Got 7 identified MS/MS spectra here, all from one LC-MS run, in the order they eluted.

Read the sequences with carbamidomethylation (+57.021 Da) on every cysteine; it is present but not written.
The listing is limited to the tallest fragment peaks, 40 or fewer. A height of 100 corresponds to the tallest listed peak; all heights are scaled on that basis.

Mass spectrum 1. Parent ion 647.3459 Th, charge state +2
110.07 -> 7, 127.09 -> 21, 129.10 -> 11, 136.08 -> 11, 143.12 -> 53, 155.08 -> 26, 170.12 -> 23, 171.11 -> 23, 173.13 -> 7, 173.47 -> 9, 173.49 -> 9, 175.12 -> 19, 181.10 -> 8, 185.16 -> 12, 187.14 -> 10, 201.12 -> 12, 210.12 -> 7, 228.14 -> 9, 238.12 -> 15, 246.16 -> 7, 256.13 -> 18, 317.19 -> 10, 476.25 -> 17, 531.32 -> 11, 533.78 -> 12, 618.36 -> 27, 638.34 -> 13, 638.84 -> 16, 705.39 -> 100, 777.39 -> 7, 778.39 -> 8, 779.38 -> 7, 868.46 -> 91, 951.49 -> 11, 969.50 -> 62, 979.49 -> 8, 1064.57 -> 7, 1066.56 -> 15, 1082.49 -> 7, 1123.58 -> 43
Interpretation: GIGPTYSSK(hib)AAR (confidence 0.90)
Labelled peaks: 705.39 [y6]; 868.46 [y7]; 969.50 [y8]; 143.12 [a2]; 1123.58 [y10]; 618.36 [y5]; 155.08 [int(GP)]; 171.11 [b2]; 127.09 [int(GP-CO)]; 175.12 [y1]; 256.13 [int(GPT)]; 476.25 [y8-H2O++]; 638.84 [prec-H2O++ 13C]; 1066.56 [y9]; 238.12 [int(GPT-H2O)]; 638.34 [prec-H2O++]; 533.78 [y9++]; 951.49 [y8-H2O]; 136.08 [Imm-Y]; 531.32 [y4]; 317.19 [y3]; 228.14 [b3]; 210.12 [b3-H2O]; 246.16 [y2]

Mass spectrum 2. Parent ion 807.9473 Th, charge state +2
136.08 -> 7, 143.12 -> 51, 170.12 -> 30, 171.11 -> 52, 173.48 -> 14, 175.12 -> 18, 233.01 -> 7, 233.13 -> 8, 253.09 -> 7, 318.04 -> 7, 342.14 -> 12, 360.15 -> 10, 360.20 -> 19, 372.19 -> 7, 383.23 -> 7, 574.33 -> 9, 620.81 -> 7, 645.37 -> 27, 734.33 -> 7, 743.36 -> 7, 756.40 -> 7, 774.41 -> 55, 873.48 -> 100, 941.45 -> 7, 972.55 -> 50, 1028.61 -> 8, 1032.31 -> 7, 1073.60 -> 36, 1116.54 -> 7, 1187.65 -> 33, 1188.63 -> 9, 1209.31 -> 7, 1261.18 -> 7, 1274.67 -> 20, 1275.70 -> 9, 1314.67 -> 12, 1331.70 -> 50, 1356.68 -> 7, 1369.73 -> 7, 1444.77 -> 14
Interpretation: AVIGSNTVVEAK(hib)GQR (confidence 0.90)
Labelled peaks: 873.48 [y7]; 774.41 [y6]; 171.11 [b2]; 143.12 [a2]; 1331.70 [y12]; 972.55 [y8]; 1073.60 [y9]; 1187.65 [y10]; 645.37 [y5]; 1274.67 [y11]; 360.20 [y3]; 175.12 [y1]; 1444.77 [y13]; 1314.67 [y12-NH3]; 360.15 [int(GSNT)]; 574.33 [y4]; 372.19 [int(IGSN)]; 756.40 [y6-H2O]

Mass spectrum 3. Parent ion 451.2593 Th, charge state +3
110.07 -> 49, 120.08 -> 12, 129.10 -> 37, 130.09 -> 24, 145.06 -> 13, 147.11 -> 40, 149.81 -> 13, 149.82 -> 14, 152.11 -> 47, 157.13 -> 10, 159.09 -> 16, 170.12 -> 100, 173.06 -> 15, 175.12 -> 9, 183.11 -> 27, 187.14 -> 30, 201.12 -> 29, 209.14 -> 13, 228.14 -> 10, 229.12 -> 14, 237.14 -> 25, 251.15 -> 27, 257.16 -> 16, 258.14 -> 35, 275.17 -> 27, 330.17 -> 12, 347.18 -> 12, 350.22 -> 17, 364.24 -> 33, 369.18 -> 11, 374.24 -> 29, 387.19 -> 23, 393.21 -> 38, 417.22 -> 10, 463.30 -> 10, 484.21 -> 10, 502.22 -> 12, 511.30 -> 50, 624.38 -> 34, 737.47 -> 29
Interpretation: LDGDK(hib)LIHVQK (confidence 0.85)
Labelled peaks: 511.30 [y4]; 110.07 [Imm-H]; 147.11 [y1]; 129.10 [y1-H2O]; 258.14 [a3]; 624.38 [y5]; 364.24 [int(LIH)]; 374.24 [y3]; 201.12 [a2]; 737.47 [y6]; 275.17 [y2]; 130.09 [y1-NH3]; 387.19 [int(GDK(hib))]; 350.22 [int(IHV)]; 257.16 [y2-H2O]; 229.12 [b2]; 502.22 [int(DGDK(hib))]; 463.30 [int(LIHV)]

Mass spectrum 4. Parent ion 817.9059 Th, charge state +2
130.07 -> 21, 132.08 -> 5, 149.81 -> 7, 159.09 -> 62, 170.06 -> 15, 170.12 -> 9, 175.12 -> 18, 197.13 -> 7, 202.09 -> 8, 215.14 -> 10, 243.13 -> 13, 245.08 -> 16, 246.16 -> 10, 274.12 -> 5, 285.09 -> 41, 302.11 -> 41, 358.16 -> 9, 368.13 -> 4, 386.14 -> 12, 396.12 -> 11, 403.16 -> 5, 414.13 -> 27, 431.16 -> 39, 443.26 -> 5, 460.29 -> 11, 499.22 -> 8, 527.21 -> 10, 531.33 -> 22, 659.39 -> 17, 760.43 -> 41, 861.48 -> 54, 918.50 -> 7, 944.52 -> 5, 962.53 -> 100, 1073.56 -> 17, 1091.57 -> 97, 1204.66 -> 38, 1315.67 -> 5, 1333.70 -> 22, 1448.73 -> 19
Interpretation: WDELETTTQAK(hib)AR (confidence 0.90)
Labelled peaks: 962.53 [y8]; 1091.57 [y9]; 159.09 [Imm-W]; 861.48 [y7]; 302.11 [b2]; 760.43 [y6]; 431.16 [b3]; 1204.66 [y10]; 531.33 [y4]; 1333.70 [y11]; 1448.73 [y12]; 175.12 [y1]; 659.39 [y5]; 1073.56 [y9-H2O]; 245.08 [int(DE)]; 243.13 [int(EL)]; 460.29 [y3]; 246.16 [y2]; 215.14 [int(EL-CO)]; 358.16 [int(DEL)]; 274.12 [a2]; 944.52 [y8-H2O]; 443.26 [y3-NH3]; 403.16 [a3]

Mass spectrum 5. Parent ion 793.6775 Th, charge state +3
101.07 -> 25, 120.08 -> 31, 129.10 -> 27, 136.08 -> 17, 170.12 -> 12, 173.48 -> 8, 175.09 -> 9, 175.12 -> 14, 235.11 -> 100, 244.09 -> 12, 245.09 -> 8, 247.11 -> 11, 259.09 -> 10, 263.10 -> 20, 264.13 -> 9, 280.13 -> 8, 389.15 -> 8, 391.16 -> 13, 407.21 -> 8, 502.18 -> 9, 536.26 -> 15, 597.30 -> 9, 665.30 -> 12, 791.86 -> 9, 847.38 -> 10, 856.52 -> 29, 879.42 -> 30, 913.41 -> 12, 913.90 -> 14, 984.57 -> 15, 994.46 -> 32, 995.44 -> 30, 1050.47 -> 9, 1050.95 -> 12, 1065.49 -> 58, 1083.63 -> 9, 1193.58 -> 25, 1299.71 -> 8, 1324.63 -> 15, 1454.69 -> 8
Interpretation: DFQYNEEEMKADK(hib)EEMTR (confidence 0.90)
Labelled peaks: 235.11 [a2]; 1065.49 [y8]; 994.46 [y7]; 120.08 [Imm-F]; 879.42 [y6]; 101.07 [Imm-Q]; 1193.58 [y9]; 263.10 [b2]; 136.08 [Imm-Y]; 1324.63 [y10]; 536.26 [y4]; 175.12 [y1]; 391.16 [b3]; 913.41 [y14++]; 665.30 [y5]; 244.09 [int(NE)]; 847.38 [y13-H2O++]; 259.09 [int(EE)]; 1050.47 [y16-NH3++]; 791.86 [y12++]; 597.30 [y9++]; 502.18 [int(NEEE)]; 407.21 [y3]; 245.09 [b2-H2O]

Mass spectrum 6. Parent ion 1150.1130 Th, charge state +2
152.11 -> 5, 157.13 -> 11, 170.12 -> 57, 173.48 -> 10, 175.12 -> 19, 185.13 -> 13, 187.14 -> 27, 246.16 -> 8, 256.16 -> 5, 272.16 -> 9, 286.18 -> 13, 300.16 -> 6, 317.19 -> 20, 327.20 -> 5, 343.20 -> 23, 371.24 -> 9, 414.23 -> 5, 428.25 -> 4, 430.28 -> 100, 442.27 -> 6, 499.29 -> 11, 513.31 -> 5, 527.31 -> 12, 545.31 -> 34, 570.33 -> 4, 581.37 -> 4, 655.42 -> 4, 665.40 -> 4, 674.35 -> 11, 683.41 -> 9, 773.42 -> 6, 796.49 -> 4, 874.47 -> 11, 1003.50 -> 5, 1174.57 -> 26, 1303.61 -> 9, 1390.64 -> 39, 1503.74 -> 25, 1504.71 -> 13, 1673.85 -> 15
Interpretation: AIAK(hib)GVGIISEGNETVEDIAAR (confidence 0.90)
Labelled peaks: 430.28 [y4]; 1390.64 [y13]; 545.31 [y5]; 1174.57 [y11]; 1503.74 [y14]; 343.20 [int(AK(hib)G)]; 317.19 [y3]; 175.12 [y1]; 1673.85 [y16]; 286.18 [int(AK(hib))]; 185.13 [b2]; 674.35 [y6]; 157.13 [a2]; 874.47 [y8]; 683.41 [b7]; 1303.61 [y12]; 272.16 [int(K(hib)G)]; 246.16 [y2]; 442.27 [int(AK(hib)GV)]; 773.42 [y7]; 256.16 [b3]; 327.20 [int(GVGI)]; 1003.50 [y9]; 665.40 [b7-H2O]; 428.25 [int(K(hib)GVG)]; 655.42 [a7]; 796.49 [b8]

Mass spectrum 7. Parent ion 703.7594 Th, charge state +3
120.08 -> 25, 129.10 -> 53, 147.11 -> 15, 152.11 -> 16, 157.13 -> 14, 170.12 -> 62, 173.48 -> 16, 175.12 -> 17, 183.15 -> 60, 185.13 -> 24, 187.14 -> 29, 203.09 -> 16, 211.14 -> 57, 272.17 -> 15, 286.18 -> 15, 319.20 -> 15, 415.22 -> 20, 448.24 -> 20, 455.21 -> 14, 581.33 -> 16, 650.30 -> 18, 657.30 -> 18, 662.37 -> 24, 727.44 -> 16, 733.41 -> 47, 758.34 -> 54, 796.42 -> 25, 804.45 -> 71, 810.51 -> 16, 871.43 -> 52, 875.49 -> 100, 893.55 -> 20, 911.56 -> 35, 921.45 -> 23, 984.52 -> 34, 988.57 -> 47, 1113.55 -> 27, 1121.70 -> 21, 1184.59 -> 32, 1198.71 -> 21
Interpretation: IAKPLSSLTPLIAAAK(hib)EATK (confidence 0.90)
Labelled peaks: 875.49 [y8]; 804.45 [y7]; 183.15 [int(PL-CO)]; 211.14 [int(PL)]; 129.10 [y1-H2O]; 733.41 [y6]; 988.57 [y9]; 911.56 [b9]; 185.13 [b2]; 662.37 [y5]; 1198.71 [y11]; 1121.70 [b11]; 893.55 [b9-H2O]; 415.22 [int(AK(hib)E)]; 448.24 [y4]; 810.51 [b8]; 147.11 [y1]; 286.18 [int(AK(hib))]; 319.20 [y3]; 157.13 [a2]

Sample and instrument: Species sampled: Mus musculus. Brain tissue lysed in 8 M urea, reduced, alkylated, trypsin digested; lactylpeptides enriched with pan anti-lactyllysine antibody beads; nanoLC (EASY-nLC 1000, 15 cm C18) on Q Exactive Plus, DDA top 12. The digestion used trypsin. Mass spectrometer Q Exactive Plus, fragmentation HCD.